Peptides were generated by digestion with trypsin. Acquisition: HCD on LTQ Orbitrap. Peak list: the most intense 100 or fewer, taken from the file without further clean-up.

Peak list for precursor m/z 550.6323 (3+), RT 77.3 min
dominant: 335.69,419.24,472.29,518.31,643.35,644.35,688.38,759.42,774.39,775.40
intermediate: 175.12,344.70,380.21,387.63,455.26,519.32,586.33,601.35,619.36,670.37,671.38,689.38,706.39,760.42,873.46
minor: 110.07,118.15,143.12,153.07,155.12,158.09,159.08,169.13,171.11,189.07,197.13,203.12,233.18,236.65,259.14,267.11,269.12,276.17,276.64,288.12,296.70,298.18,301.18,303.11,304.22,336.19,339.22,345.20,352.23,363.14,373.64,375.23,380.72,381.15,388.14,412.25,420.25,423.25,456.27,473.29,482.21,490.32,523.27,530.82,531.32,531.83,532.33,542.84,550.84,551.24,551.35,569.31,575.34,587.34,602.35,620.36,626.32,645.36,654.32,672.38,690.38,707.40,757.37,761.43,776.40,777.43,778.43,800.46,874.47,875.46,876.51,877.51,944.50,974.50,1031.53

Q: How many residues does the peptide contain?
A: Residue count: 16.

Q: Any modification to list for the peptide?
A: Yes. Modification entry: a deuterated dimethyl label on the N-terminus.

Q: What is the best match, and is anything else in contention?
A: [Dimethyl:2H(4)]-VTADVTSAVMGNPVTR (prob. 90%)

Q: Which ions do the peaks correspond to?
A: y1 +R = 175.12; y2 +T = 276.17; y3 +V = 375.23; y4 +P = 472.29; y4++ = 236.65; y5 +N = 586.33; y6 +G = 643.35; y7 +M = 774.39; y8 +V = 873.46; y9 +A = 944.50; y10 +S = 1031.53; b2 +[Dimethyl:2H(4)]-VT = 233.18; b3 +A = 304.22; b4 +D = 419.24; b5 +V = 518.31; b6 +T = 619.36; b7 +S = 706.39; b8 +A = 777.43; y1-NH3 = 158.09; y2-NH3 = 259.14; y4-NH3 = 455.26; y5-NH3 = 569.31; y6-NH3 = 626.32; y7-NH3 = 757.37; b6-H2O = 601.35; b7-H2O = 688.38; b8-H2O = 759.42; a5 = 490.32; int. AV-CO = 143.12; int. SA = 159.08; int. PV-CO = 169.13; int. AV = 171.11; int. MG = 189.07; int. PV = 197.13; int. GNP = 269.12; int. TAD = 288.12; int. PVT = 298.18; int. MGN = 303.11; b4 isotope = 420.25; y4-NH3 isotope = 456.27; y4 isotope = 473.29; b5 isotope = 519.32; y5 isotope = 587.34; b6-H2O isotope = 602.35; b6 isotope = 620.36; y6 isotope = 644.35; y6 2nd isotope = 645.36; b7-H2O isotope = 689.38; b7-H2O 2nd isotope = 690.38; b7 isotope = 707.40; b8-H2O isotope = 760.42; b8-H2O 2nd isotope = 761.43; y7 isotope = 775.40; y7 2nd isotope = 776.40; b8 isotope = 778.43; y8 isotope = 874.47

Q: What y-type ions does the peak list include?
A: y1, y2, y3, y4, y5, y6, y7, y8, y9 and y10.

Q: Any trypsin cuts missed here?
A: Count: 0.

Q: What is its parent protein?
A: SCY1-like protein 2 (Scyl2, Q8CFE4), residues 15 to 30.